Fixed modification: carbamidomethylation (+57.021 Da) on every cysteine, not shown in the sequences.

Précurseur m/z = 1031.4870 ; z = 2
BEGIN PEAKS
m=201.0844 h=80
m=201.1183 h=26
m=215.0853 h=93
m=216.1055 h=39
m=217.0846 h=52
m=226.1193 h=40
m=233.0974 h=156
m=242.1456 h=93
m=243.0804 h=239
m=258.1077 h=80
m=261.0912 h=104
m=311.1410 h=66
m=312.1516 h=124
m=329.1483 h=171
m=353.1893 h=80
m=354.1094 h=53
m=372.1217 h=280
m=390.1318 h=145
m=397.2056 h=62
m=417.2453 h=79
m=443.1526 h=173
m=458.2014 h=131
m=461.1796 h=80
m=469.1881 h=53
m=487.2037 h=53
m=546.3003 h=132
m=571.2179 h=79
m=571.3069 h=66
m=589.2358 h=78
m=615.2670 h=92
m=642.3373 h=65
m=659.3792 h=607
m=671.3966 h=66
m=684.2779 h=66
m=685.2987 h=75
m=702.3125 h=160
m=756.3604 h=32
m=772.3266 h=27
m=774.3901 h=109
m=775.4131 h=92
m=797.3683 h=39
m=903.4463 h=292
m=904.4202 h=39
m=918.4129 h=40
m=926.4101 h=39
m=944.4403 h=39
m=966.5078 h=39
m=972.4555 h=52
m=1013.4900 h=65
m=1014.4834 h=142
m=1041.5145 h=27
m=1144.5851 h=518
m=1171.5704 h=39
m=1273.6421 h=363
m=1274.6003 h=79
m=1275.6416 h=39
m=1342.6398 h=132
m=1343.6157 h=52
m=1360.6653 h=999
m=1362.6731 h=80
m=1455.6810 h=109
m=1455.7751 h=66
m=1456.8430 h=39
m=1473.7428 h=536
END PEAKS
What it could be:
1. EMEAQLSELQEDLELER - 99%
Error: +1.1 ppm
Matched intensity: 71%
Bonds covered: 10 of 16
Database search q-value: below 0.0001
Observed mass: 2060.959 Da
Order taken from the database: E1-M2, A4-Q5, L9-Q10, L13-E14, L15-R17
What each peak is: 217.08 int. SE, 233.10 a2, 243.08 b2-H2O, 258.11 int. QE, 261.09 b2, 329.15 int. EAQ, 372.12 b3-H2O, 390.13 b3, 417.25 y3, 443.15 b4-H2O, 487.20 int. EDLE, 571.22 b5-H2O, 589.24 b5, 642.34 y5-NH3, 659.38 y5, 685.30 b6-NH3, 702.31 b6, 772.33 b7-NH3, 774.39 y6, 903.45 y7, 1013.49 y8-H2O, 1014.48 y8-NH3, 1144.59 y9, 1273.64 y10, 1342.64 y11-H2O, 1343.62 y11-NH3, 1360.67 y11, 1473.74 y12

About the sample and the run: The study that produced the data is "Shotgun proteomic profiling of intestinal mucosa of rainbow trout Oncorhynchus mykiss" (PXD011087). In terms of species, the sample is from Oncorhynchus mykiss. Recorded for this sample: material: posterior intestinal mucosa; treatment: mock exposure (sterile tryptic soya broth); time: 3 days post exposure; extract: FASP tryptic digest. Enzyme used for proteolysis: trypsin. MS instrument: TripleTOF 5600.